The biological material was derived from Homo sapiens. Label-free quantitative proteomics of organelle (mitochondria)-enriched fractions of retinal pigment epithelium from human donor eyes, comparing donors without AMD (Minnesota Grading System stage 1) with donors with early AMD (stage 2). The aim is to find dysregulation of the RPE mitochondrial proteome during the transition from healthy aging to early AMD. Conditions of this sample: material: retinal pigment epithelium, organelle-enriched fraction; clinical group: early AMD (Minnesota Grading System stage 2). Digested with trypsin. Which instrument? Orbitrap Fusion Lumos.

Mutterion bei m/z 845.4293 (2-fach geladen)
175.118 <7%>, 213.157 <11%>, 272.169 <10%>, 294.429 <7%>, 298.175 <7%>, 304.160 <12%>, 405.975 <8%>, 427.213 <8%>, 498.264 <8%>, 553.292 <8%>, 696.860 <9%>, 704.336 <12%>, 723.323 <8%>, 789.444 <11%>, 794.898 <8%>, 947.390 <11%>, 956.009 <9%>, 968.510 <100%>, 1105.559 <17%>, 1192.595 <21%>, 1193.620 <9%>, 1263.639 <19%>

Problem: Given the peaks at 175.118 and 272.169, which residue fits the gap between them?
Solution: Delta = 97.051; match: proline (P) (residue mass 97.053).

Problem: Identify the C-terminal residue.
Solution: Arginine, symbol R.

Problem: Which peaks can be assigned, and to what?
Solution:
- 175.118: y1 +R
- 272.169: y2 +P
- 968.510: y9
- 1105.559: y10 +H
- 553.292: y10²⁺
- 1192.595: y11 +S
- 1263.639: y12 +A
- 696.860: y13²⁺ +E
- 794.898: y15²⁺ +PV
- 298.175: b3 +TPV
- 427.213: b4 +E
- 498.264: b5 +A
- 704.336: b7-H2O

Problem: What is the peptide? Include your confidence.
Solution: TPVEASHPVENASVPR [99%]

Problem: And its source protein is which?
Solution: Golgin subfamily A member 5 (GOLGA5, Q8TBA6), residues 90 to 105.

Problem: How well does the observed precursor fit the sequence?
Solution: The error is -2.5 ppm relative to the theoretical m/z of 845.4314.

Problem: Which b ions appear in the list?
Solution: b3, b4 and b5.